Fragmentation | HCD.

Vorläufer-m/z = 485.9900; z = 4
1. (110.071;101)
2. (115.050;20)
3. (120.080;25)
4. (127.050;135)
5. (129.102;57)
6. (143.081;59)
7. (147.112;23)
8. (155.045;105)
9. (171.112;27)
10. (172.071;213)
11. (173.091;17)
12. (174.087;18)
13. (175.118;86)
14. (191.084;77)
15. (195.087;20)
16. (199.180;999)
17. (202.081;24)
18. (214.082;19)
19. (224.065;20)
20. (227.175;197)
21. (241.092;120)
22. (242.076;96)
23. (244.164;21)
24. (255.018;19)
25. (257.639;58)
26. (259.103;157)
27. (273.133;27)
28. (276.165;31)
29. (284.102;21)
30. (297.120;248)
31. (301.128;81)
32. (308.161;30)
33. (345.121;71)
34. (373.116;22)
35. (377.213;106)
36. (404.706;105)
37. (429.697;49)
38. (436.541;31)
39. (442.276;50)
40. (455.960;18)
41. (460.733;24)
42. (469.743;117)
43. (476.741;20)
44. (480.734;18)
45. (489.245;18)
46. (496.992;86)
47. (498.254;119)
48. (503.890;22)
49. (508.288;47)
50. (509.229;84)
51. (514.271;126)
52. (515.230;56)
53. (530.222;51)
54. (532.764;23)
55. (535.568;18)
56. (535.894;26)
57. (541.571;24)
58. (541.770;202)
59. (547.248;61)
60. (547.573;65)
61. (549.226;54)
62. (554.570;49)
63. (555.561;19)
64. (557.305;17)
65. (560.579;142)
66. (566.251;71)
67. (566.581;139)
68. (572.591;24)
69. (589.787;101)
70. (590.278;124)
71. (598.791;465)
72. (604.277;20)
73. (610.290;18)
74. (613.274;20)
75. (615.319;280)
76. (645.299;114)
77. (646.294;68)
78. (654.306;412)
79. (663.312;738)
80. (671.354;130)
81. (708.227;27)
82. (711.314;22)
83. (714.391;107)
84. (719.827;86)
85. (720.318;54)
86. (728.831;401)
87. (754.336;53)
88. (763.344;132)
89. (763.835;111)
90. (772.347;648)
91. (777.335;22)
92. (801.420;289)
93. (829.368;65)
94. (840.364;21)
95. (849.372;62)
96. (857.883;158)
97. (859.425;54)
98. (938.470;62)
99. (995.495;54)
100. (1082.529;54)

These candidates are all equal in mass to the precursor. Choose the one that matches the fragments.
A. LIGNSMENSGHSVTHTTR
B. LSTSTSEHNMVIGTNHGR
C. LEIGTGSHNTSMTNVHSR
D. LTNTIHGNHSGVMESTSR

A, peptide LIGNSMENSGHSVTHTTR.

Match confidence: probable
Fragment matches: {"110.071": "immonium H", "171.112": "internal IG", "172.071": "internal GN", "174.087": "internal NS-CO", "175.118": "y1", "195.087": "internal GH", "199.180": "a2", "202.081": "internal NS", "227.175": "b2", "241.092": "internal GNS-H2O", "257.639": "y4++", "259.103": "internal GNS", "276.165": "y2", "308.161": "y5++", "377.213": "y3", "460.733": "y8-H2O++", "469.743": "y8++", "489.245": "y9-H2O++", "498.254": "y9++", "514.271": "y4", "515.230": "y14+++", "532.764": "y10-H2O++", "541.770": "y10++", "589.787": "y11-H2O++", "590.278": "y11-NH3++", "598.791": "y11++", "615.319": "y5", "654.306": "y12-H2O++", "663.312": "y12++", "714.391": "y6", "719.827": "y13-H2O++", "720.318": "y13-NH3++", "728.831": "y13++", "763.344": "y14-H2O++", "763.835": "y14-NH3++", "772.347": "y14++", "801.420": "y7", "829.368": "y15++", "849.372": "y16-NH3++", "857.883": "y16++", "938.470": "y8", "995.495": "y9", "1082.529": "y10"}